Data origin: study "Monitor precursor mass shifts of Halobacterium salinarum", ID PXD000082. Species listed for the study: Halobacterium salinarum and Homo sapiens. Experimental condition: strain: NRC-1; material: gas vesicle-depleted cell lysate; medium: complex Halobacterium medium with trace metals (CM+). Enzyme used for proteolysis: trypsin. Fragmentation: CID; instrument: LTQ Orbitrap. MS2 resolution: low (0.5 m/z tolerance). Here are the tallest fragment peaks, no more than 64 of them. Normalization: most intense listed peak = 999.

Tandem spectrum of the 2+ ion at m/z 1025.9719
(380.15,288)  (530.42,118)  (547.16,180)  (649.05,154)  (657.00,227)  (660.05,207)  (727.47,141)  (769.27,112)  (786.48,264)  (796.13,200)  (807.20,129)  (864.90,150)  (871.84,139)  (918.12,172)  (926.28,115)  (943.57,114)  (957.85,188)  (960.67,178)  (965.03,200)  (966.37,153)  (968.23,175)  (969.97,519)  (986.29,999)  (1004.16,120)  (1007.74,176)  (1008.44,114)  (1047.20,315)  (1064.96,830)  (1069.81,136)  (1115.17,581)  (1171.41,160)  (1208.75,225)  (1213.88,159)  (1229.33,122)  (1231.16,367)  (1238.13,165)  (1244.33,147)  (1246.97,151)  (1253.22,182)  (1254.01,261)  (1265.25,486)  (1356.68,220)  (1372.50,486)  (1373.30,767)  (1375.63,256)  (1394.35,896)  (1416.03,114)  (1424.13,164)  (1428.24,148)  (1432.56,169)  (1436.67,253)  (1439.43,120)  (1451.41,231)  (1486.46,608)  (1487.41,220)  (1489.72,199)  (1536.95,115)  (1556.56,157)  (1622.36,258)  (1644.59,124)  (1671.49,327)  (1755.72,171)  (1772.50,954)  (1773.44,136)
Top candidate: GLEEDIESLEEEIANTPY, 0.99
Mods: none
Molecular formula: C88H135N19O37
Mass error: +1.3 ppm
Intensity explained: 45%
Cleavages seen: 10 of 17
Neutral mass: 2049.929 Da
Order not shown by the fragments: G1-E4, D5-I6, S8-L9, A14-N15, P17-Y18
Fragment matches: 380.15 (y3); 807.20 (y7); 1265.25 (y11); 1394.35 (y12); 1622.36 (y14); 657.00 (b6); 986.29 (b9); 1115.17 (b10); 1244.33 (b11); 1373.30 (b12); 1486.46 (b13); 1671.49 (b15); 1772.50 (b16); 660.05 (y6-H2O); 918.12 (y8-H2O); 968.23 (b9-H2O); 1487.41 (b13 M+1); 1773.44 (b16 M+1)